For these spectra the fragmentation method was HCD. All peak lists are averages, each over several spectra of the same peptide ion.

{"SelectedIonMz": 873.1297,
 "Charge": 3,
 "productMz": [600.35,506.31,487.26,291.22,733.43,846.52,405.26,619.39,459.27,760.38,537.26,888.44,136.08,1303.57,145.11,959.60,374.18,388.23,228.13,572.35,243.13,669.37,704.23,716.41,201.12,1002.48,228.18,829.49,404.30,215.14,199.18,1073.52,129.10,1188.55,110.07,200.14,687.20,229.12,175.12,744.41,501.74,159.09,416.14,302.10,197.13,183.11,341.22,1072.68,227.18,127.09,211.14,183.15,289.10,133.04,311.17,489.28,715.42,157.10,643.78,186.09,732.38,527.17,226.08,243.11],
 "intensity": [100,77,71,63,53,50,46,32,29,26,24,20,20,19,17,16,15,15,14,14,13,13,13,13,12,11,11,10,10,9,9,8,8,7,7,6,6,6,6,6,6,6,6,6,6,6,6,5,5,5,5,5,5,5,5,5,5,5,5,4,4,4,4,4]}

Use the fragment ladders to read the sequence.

Neutral precursor mass: 2616.367 Da, from m/z 873.1297 at charge 3+.

Beginning at water plus a proton (19.018), read the y ions from the C-terminus:
y1 291.22: +272.20 = K(+144.10)
y2 405.26: +114.04 = N
y3 506.31: +101.05 = T
y4 619.39: +113.08 = L/I
y5 733.43: +114.04 = N
y6 846.52: +113.09 = L/I
y7 959.60: +113.08 = L/I
y8 1072.68: +113.08 = L/I
Spacing between the final y ion and MH+: 1544.69 = an unread stretch

b ladder as read from the N-terminus, with a proton (1.007) as the base:
b2 374.18: +373.17 = a gap that may be D + N, after taking off the terminal +144.10 (this step gives no order)
b3 487.26: +113.08 = L/I
b4 600.35: +113.09 = L/I
b? 760.38: +160.03 = a gap that may be C + G (this step gives no order)
b? 888.44: +128.06 = Q
b? 1002.48: +114.04 = N
b? 1073.52: +71.04 = A
b? 1188.55: +115.03 = D
b? 1303.57: +115.02 = D

Given the precursor mass, the b ion at 1303.57 and the y ion at 1072.68 break bonds that are 242.13 apart: a gap that may be E + L/I (this step gives no order)

What the steps support is (373.17 Da)LL(160.03 Da)QNADD(242.13 Da)LLLNLTNK(+144.10); they leave the rest open. I and L are not distinguished.

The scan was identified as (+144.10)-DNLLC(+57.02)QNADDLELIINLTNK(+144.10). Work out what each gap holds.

The gap of 373.17 is (+144.10)-DN, calculated 373.172.
The gap of 160.03 is C(+57.02), calculated 160.031.
The gap of 242.13 is LE, calculated 242.127.
Peptide mass: 2616.367 Da (calculated).

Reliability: 0.99
Marked peaks: imm. C(cam) (133.04) | intact tag (145.11) | internal NA (186.09) | internal LT-H2O (197.13) | internal LL-CO (199.18) | internal NL-CO (200.14) | internal DL-CO (201.12) | internal LT (215.14) | internal LL (227.18) | internal NL (228.13) | internal DL (229.12) | internal QN (243.11) | internal LE (243.13) | internal C(+57.02)Q (289.10) | y1 (291.22) | internal ADD (302.10) | internal NLL (341.22) | b2 (374.18) | y2-NH3 (388.23) | y2 (405.26) | internal NADD (416.14) | a3 (459.27) | b3 (487.26) | y3-NH3 (489.28) | y3 (506.31) | a4 (572.35) | b4 (600.35) | y4 (619.39) | y11^2+ (715.42) | y5-NH3 (716.41) | a5 (732.38) | y5 (733.43) | b5 (760.38) | y6-NH3 (829.49) | y6 (846.52) | b6 (888.44) | y7 (959.60) | b7 (1002.48) | y8 (1072.68) | b8 (1073.52) | b9 (1188.55) | b10 (1303.57)